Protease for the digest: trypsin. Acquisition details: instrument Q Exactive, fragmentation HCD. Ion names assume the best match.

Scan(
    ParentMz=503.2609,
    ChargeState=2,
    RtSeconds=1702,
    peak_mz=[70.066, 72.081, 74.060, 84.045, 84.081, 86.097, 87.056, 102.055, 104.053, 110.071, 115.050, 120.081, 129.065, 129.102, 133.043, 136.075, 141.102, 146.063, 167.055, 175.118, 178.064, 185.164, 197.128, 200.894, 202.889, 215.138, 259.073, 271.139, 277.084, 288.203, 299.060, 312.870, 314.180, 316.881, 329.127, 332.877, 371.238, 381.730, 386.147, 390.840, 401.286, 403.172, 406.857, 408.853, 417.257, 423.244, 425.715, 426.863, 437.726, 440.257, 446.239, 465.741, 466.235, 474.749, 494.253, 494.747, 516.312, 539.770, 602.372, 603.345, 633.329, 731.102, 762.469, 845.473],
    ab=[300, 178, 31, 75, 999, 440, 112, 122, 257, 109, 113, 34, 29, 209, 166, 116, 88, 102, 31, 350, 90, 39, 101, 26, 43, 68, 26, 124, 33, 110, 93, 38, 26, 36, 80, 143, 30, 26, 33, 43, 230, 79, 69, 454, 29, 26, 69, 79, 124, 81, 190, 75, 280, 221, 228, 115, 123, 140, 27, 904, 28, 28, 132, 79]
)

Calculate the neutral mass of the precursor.
Applying (m/z − 1.00728) × 2 yields 1004.507 Da.

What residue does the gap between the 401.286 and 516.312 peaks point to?
The gap is 115.026, which matches aspartate (D), residue mass 115.027.

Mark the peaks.
175.118 is y1 +R; 288.203 is y2 +L; 401.286 is y3 +L; 516.312 is y4 +D; 603.345 is y5 +S; 423.244 is y6^2 +K[GG]; 403.172 is b2 +C[Carbamidomethyl]K[GG]; 386.147 is b2-NH3; 133.043 is a1; 494.253 is parent-H2O^2; 494.747 is parent-NH3^2; 86.097 is L/I immonium

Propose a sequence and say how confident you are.
C[Carbamidomethyl]K[GG]SDLLR
Conf.: confident, 99%

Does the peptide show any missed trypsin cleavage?
Count: 0.

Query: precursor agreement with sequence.
Theoretical m/z 503.2609; mass error -0.1 ppm.

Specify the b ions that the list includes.
b2.